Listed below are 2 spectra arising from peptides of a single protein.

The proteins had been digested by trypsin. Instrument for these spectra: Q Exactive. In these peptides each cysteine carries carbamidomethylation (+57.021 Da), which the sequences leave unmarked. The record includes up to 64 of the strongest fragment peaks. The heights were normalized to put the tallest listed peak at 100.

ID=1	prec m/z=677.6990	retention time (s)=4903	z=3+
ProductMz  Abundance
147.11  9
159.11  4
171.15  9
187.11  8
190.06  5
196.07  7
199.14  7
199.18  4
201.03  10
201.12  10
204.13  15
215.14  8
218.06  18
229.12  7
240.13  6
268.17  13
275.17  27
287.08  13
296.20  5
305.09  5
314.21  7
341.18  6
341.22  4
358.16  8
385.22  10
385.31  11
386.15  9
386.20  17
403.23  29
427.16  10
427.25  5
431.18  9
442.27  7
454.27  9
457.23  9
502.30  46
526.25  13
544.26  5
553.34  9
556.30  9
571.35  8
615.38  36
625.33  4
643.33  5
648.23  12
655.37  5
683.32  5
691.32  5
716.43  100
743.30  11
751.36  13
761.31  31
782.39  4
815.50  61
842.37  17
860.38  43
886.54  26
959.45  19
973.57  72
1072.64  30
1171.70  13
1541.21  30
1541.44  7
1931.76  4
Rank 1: GCSVEDIVVVSAVTLVQAGK (near certain, 99%)
Assignments:
mz,ion
147.11,y1
171.15,VV-CO internal
187.11,y2-NH3
190.06,a2
199.14,VV internal
201.12,VT internal
204.13,y2
215.14,TL internal
218.06,b2
229.12,VE internal
275.17,y3
287.08,b3-H2O
296.20,VTL-H2O internal
305.09,b3
314.21,VTL internal
341.22,LVQ internal
358.16,EDI internal
385.22,y4-H2O
386.15,b4-H2O
386.20,y4-NH3
403.23,y4
427.25,DIVV internal
431.18,SVED internal
442.27,TLVQ internal
457.23,VEDI internal
502.30,y5
615.38,y6
648.23,b6
716.43,y7
743.30,b7-H2O
761.31,b7
815.50,y8
842.37,b8-H2O
860.38,b8
886.54,y9
959.45,b9
973.57,y10
1072.64,y11
1171.70,y12

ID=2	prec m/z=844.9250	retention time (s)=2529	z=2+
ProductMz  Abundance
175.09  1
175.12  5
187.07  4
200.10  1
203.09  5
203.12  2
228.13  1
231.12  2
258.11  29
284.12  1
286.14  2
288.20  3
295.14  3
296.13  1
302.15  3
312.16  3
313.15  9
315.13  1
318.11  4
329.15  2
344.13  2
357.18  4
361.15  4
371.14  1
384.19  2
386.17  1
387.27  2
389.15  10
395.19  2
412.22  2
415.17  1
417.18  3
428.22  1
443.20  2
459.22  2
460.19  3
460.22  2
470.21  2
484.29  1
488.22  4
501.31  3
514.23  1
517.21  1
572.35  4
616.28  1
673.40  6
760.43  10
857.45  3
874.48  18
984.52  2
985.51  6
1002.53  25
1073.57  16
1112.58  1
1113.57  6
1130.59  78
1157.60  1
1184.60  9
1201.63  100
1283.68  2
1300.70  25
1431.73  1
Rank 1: ADAMVAGAQNSTANVLR (near certain, 99%)
Assignments:
mz,ion
175.09,AM-CO internal
175.12,y1
187.07,b2
200.10,AQ internal
203.09,AM internal
203.12,MV-CO internal
228.13,VAG internal
231.12,MV internal
258.11,b3
288.20,y2
302.15,AMV internal
318.11,DAM internal
361.15,a4
371.14,b4-H2O
387.27,y3
389.15,b4
417.18,DAMV internal
460.22,a5
470.21,b5-H2O
484.29,y4-NH3
488.22,b5
501.31,y4
572.35,y5
616.28,b7
673.40,y6
760.43,y7
857.45,y8-NH3
874.48,y8
984.52,y9-H2O
985.51,y9-NH3
1002.53,y9
1073.57,y10
1112.58,y11-H2O
1113.57,y11-NH3
1130.59,y11
1184.60,y12-NH3
1201.63,y12
1283.68,y13-NH3
1300.70,y13
1431.73,y14

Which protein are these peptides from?
Phosphate acetyltransferase (pta, A0A0B7GS72, Treponema phagedenis).

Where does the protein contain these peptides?
ADAMVAGAQNSTANVLR (119-135), GCSVEDIVVVSAVTLVQAGK (315-334).

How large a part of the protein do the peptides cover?
The covered part amounts to 37 of 335 residues (11%).